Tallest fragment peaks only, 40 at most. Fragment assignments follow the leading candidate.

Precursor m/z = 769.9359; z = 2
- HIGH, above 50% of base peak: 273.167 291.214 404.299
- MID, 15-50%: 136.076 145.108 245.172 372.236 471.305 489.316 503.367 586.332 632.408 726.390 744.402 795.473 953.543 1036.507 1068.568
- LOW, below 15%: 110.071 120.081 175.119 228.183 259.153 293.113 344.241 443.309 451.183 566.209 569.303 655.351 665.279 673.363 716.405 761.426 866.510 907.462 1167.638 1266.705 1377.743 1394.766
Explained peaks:
| m/z | ion |
|---|---|
| 291.214 | y1 +K(+144.10) |
| 404.299 | y2 +I |
| 503.367 | y3 +V |
| 632.408 | y4 +E |
| 795.473 | y5 +Y |
| 866.510 | y6 +A |
| 953.543 | y7 +S |
| 1068.568 | y8 +D |
| 1167.638 | y9 +V |
| 1266.705 | y10 +V |
| 273.167 | b1 +(+144.10)-Q |
| 372.236 | b2 +V |
| 471.305 | b3 +V |
| 586.332 | b4 +D |
| 673.363 | b5 +S |
| 744.402 | b6 +A |
| 907.462 | b7 +Y |
| 1036.507 | b8 +E |
| 569.303 | b4-NH3 |
| 655.351 | b5-H2O |
| 726.390 | b6-H2O |
| 245.172 | a1 |
| 344.241 | a2 |
| 443.309 | a3 |
| 716.405 | a6 |
| 761.426 | prec-NH3^2 |
| 293.113 | YE internal |
| 451.183 | SAYE internal |
| 136.076 | Y immonium |
| 145.108 | whole tag |
Best match: (+144.10)-QVVDSAYEVIK(+144.10) - secure, 99%
Matched intensity: 90%
Backbone bonds with an ion: 10 of 10
Source protein: L-lactate dehydrogenase A chain (Ldha, P06151)
Position in protein: 233-243
Taxon: Mus musculus
Residues the ladder does not order: none

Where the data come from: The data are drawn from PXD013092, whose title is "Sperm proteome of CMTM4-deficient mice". The analysed material came from Mus musculus. Conditions of this sample: material: sperm; itraq mix: Cmtm4 knockout and wild type. Cleavage enzyme: trypsin. Instrument used: Q Exactive.